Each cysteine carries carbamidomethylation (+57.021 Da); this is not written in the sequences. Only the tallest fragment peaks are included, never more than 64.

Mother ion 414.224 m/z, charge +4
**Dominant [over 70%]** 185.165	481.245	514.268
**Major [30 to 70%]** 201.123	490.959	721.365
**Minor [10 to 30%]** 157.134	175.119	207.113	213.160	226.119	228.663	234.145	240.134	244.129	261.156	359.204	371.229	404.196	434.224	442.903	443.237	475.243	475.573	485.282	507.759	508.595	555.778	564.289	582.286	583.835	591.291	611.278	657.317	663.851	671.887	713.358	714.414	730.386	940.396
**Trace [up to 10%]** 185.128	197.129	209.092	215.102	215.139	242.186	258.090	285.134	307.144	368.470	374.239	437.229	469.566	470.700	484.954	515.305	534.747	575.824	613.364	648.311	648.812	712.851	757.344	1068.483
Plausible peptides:
#1 LVDCHRELEKLNK 99%
Mods: only the fixed ones; Explained intensity: 42%; Species: Homo sapiens; Precursor neutral mass: 1652.867 Da; Order not shown by the fragments: R6-K10, N12-K13
Ions assigned:
m/z 185.165: a2
m/z 213.160: b2
m/z 244.129: y2-NH3
m/z 261.156: y2
m/z 371.229: LEK internal
m/z 374.239: y3
m/z 442.903: y10^3+
m/z 443.237: y10^3+ iso1
m/z 481.245: y11^3+
m/z 514.268: y12^3+
m/z 515.305: y8^2+
m/z 583.835: y9^2+
m/z 613.364: y5-H2O
m/z 663.851: y10^2+
m/z 712.851: y11-NH3^2+
m/z 713.358: y11-NH3^2+ iso1
m/z 721.365: y11^2+

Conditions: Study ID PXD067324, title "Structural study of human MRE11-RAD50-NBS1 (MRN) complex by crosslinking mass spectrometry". The sample comes from Homo sapiens. Sample conditions: material: purified recombinant MRN complex with ATM and DNA; strain: Expi293F (expression host); treatment: BS3 crosslinking with 80 bp dsDNA, ATP and ATM; extract: in-gel trypsin digest. Protein digestion was performed with trypsin. MS instrument: Orbitrap Exploris 480. These are deconvoluted peaks, so an ion of higher charge, the precursor included, can appear at its 1+ m/z.